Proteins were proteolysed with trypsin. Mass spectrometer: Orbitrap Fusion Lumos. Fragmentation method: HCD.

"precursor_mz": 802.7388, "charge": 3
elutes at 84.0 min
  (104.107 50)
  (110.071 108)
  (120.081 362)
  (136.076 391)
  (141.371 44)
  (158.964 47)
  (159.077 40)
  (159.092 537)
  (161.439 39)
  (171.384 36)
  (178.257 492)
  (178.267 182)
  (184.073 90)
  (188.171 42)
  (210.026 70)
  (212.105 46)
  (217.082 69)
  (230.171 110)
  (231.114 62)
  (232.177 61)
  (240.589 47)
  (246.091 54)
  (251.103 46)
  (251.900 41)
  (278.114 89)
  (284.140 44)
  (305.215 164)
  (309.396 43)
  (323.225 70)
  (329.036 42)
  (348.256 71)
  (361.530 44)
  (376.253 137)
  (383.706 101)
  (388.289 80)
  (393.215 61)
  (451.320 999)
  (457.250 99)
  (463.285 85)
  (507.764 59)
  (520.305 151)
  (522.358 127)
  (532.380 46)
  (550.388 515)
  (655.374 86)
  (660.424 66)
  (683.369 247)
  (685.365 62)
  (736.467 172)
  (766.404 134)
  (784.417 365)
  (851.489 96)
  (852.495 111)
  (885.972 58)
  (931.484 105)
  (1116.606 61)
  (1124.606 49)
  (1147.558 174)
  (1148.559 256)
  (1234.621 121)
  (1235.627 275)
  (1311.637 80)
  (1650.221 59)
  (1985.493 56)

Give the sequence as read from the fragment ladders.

For the precursor at m/z 802.7388 in charge state 3+, the neutral mass is 2405.195 Da.

y series, C-terminal residue first, counted from water plus a proton (19.018):
y1 451.320: +432.302 = K(+304.21)
y2 550.388: +99.068 = V
y3 736.467: +186.079 = W
y4 851.489: +115.022 = D
Beyond the last y ion, up to the whole peptide (MH+): 1554.71 = residues left unassigned

The b-ion series, read from the N-terminus, with a start of 1.007 (one proton):
b1 376.253: +375.246 = A with the terminal +304.21
b2 463.285: +87.032 = S
b3 520.305: +57.020 = G
b4 683.369: +163.064 = Y
b5 784.417: +101.048 = T
b6 931.484: +147.067 = F
b8 1147.558: +216.074 = a gap consistent with D + T, or E + S

The complement of y 851.489 lies 408.16 from b 1147.558: residues left unassigned

What the steps support is [TMTpro]-ASGYTF{216.074}{408.16}DWVK[TMTpro]; they leave the rest open.

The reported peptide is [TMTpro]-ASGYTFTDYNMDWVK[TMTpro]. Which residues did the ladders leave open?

216.074 Da is TD, whose residues add up to 216.075.
408.16 Da is YNM, whose residues add up to 408.147.
Its calculated mass is 2405.186 Da, and the precursor gives 2405.195.

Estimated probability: 99%
Fragment ions: 451.320 y1, 550.388 y2, 736.467 y3, 851.489 y4, 376.253 b1, 463.285 b2, 520.305 b3, 683.369 b4, 784.417 b5, 931.484 b6, 1147.558 b8, 532.380 y2-18, 766.404 b5-18, 348.256 a1, 655.374 a4, 217.082 internal TD, 246.091 internal NM, 278.114 internal YN, 120.081 immonium F, 136.076 immonium Y, 159.092 immonium W, 305.215 cleaved tag